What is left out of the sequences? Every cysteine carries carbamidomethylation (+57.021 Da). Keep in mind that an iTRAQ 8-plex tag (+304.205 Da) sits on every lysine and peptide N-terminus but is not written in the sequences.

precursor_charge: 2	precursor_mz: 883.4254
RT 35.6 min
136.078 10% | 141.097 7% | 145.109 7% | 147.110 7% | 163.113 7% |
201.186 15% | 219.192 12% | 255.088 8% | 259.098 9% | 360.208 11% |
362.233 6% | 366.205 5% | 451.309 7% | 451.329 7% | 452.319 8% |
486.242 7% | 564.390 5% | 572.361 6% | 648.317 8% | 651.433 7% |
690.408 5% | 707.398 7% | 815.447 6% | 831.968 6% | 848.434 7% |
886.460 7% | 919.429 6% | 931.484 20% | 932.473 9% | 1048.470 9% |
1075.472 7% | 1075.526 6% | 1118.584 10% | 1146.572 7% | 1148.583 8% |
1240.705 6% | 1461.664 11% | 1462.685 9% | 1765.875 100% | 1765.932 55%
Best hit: GNLEEAAEYFYR (90%)
Mods: only the fixed ones; Chemical formula: C73[13C]7H116N19[15N]O25; Monoisotopic mass: 1764.8626 Da; Cleavages seen: 4 of 11; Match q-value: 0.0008; Precursor neutral mass: 1764.836 Da; Residues the ladder does not order: N2-E4, A6-E8, Y9-R12
Fragment matches:
  648.317 y(4)
  919.429 y(7)
  1048.470 y(8)
  362.233 b(1)
  1765.875 prec

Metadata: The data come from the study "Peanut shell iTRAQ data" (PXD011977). The sample was taken from Arachis hypogaea. Proteolytic enzyme: trypsin. Instrument: TripleTOF 5600.